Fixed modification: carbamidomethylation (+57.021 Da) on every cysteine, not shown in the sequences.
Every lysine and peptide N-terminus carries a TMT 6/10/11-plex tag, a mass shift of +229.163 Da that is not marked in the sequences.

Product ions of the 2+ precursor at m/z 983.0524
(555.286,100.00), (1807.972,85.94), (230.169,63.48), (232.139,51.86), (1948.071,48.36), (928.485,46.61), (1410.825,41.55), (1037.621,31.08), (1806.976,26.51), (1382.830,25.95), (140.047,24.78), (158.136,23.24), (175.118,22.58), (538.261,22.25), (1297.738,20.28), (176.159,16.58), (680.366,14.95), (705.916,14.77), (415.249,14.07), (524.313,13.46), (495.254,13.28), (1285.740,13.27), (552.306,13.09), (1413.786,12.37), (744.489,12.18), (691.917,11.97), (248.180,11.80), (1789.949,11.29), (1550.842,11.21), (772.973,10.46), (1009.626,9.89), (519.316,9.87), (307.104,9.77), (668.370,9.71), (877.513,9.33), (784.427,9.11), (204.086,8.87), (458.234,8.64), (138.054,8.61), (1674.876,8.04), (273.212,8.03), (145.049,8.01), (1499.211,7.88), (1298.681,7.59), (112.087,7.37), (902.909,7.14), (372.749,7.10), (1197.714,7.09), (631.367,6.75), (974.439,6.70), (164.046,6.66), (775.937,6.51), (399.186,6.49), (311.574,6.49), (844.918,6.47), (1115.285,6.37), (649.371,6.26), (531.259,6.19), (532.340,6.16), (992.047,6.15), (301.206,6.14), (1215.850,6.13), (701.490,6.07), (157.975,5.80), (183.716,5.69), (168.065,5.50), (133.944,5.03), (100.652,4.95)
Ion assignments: imm(R-17) 112.087 | y1 175.118 | tag ion 230.169 | y2 232.139 | a1 273.212 | b1 301.206 | b2 415.249 | y4 458.234 | a3 524.313 | y5-17 538.261 | b3 552.306 | y5 555.286 | b7^2+ 649.371 | y6 668.370 | b4 680.366 | b8^2+ 705.916 | y11^2+ 775.937 | y8 928.485 | a5 1009.626 | b5 1037.621 | y9 1285.740 | b7 1297.738 | a8 1382.830 | b8 1410.825
What it could be:
1. ANHQKPYIPPEGR - high, 99%
Calculated monoisotopic mass: 1964.0998 Da
Precursor mass error: -4.8 ppm
Matched intensity: 52%
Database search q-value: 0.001
Source protein: Spectrin beta chain (NEMVEDRAFT_v1g165235, A7S1C0)
Residues: 344-356
Precursor neutral mass: 1964.090 Da
Stretches of unproven order: P6-Y7, P10-E11

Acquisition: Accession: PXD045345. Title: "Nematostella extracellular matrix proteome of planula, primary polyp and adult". The sample material stems from Nematostella vectensis. Sample details: material: decellularized mesoglea (extracellular matrix). Protease used: trypsin. Measurements were performed with Q Exactive as the instrument.